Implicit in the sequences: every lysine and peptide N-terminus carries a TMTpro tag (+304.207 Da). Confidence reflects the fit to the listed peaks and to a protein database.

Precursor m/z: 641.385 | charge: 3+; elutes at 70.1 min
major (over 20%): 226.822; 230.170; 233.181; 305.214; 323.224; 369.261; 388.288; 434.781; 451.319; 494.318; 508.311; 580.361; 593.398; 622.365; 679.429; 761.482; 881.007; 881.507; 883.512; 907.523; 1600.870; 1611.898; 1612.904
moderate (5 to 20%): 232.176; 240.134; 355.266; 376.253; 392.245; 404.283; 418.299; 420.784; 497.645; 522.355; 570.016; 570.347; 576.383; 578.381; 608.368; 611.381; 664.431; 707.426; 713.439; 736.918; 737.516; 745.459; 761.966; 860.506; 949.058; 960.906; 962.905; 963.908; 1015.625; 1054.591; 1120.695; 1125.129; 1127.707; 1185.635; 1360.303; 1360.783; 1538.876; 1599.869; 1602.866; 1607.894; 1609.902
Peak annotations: y1 451.319, y5 907.523, intact tag 305.214, y2 580.361, b3++ 508.311, b2++ 434.781, y3 679.429, b1++ 369.261, b5++ 622.365, y6 1054.591, y7 1185.635, b3 1015.625, b1 737.516
Likeliest peptide: KMFPMVEK (99%)
Theoretical neutral mass: 1921.1351 Da
Matched intensity: 35%
Backbone bonds with an ion: 6 of 7
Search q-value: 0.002
Protein match: Pyridoxine 5'-phosphate synthase (pdxJ, Q3V7R4)
Organism: Bdellovibrio bacteriovorus
Precursor neutral mass: 1921.133 Da

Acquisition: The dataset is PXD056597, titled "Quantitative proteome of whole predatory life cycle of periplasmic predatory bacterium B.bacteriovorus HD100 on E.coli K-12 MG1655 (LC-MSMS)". Sample origin: Bdellovibrio bacteriovorus HD100. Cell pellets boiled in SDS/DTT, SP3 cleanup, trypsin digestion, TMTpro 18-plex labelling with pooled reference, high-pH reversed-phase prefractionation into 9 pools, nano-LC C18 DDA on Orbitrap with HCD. The sample: strain: HD100 and K-12 MG1655; material: cell pellet; genotype: wild type; medium: Ca/HEPES buffer. Enzymatic digestion was performed using trypsin. Data acquired on Orbitrap Fusion Lumos.